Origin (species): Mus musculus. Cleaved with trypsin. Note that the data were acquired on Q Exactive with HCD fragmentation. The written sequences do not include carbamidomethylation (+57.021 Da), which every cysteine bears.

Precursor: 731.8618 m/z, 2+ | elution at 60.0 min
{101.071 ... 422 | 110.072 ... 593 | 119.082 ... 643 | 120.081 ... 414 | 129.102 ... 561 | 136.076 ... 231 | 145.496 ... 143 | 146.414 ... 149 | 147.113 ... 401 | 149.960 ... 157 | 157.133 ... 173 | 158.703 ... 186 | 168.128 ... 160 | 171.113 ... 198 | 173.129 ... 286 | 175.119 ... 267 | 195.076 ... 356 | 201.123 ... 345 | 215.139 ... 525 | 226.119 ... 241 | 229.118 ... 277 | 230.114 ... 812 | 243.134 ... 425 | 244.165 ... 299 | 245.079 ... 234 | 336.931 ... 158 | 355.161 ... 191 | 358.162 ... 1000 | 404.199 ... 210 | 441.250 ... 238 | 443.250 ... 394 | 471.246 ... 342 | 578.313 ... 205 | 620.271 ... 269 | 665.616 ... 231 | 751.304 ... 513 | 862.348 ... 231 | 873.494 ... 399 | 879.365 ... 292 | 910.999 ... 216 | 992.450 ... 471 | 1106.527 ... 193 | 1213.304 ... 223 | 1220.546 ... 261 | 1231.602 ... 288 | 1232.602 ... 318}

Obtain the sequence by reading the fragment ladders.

A precursor at m/z 731.8618 with charge 2+ means a neutral mass of 1461.709 Da.

Reading from the C-terminal end, the y series starts at water plus a proton (19.018):
y1 147.113: +128.095 = K
y2 244.165: +97.052 = P
y3 404.199: +160.034 = C(+57.02)
y5 620.271: +216.072 = a mass that would fit D + T, or E + S
y6 751.304: +131.033 = M
y7 879.365: +128.061 = Q
y8 992.450: +113.085 = L/I
y10 1220.546: +228.096 = a mass that would fit D + L/I, or E + V, or M + P, or N + N
Mass difference, last y ion to MH+: 242.17 = an open gap

The b-ion series, read from the N-terminus, with a start of 1.007 (one proton):
b2 243.134: +242.127 = a mass that would fit E + L/I, or K + N
b3 358.162: +115.028 = D
b4 471.246: +113.084 = L/I

Combined: <242.127>DLLQM<216.072>CPK. These steps give only the mass of each gap. L stands for leucine or isoleucine, which have the same mass.

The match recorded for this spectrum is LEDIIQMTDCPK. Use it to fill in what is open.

LE accounts for the 242.127 gap (calc. 242.127).
TD accounts for the 216.072 gap (calc. 216.075).
The whole peptide comes to 1461.684 Da, against 1461.709 measured.

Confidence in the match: 90%
Assigned peaks: 101.07 (imm Q) | 129.10 (y1-H2O+) | 147.11 (y1+) | 215.14 (a2+) | 243.13 (b2+) | 244.17 (y2+) | 358.16 (b3+) | 404.20 (y3+) | 443.25 (a4+) | 471.25 (b4+) | 620.27 (y5+) | 751.30 (y6+) | 862.35 (y7-NH3+) | 879.37 (y7+) | 992.45 (y8+) | 1220.55 (y10+)